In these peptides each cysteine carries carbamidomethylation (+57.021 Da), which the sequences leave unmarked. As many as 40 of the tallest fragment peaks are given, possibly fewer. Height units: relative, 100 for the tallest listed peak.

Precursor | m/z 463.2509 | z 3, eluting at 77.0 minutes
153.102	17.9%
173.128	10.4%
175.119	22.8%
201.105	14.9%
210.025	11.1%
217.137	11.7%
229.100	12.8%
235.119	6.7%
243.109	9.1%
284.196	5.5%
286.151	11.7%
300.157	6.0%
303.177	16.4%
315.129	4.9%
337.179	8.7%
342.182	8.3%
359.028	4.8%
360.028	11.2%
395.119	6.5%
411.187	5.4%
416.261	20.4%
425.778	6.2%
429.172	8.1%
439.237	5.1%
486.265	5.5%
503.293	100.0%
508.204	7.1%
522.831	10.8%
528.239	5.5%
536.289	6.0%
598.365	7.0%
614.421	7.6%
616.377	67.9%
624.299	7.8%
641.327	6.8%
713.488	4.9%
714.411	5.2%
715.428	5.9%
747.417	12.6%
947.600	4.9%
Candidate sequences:
- VNQGELMLSLQR	very strong, 99%
Precursor error: +1.4 ppm
Explained intensity: 61%
Cleavages seen: 7 of 11
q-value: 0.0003
Observed mass: 1386.731 Da
Order not shown by the fragments: V1-E5
Explained peaks: 503.293: y4; 616.377: y5; 175.119: y1; 416.261: y3; 303.177: y2; 747.417: y6; 286.151: y2-17; 243.109: int. NQ; 429.172: int. NQGE; 624.299: b6-17; 598.365: y5-18; 641.327: b6; 300.157: int. GEL; 486.265: y4-17; 528.239: b5; 315.129: int. QGE

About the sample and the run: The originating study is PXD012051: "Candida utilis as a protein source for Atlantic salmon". organism=Salmo salar. Conditions of this sample: material: blood plasma. Protease used: trypsin. The instrument in this experiment was Q Exactive.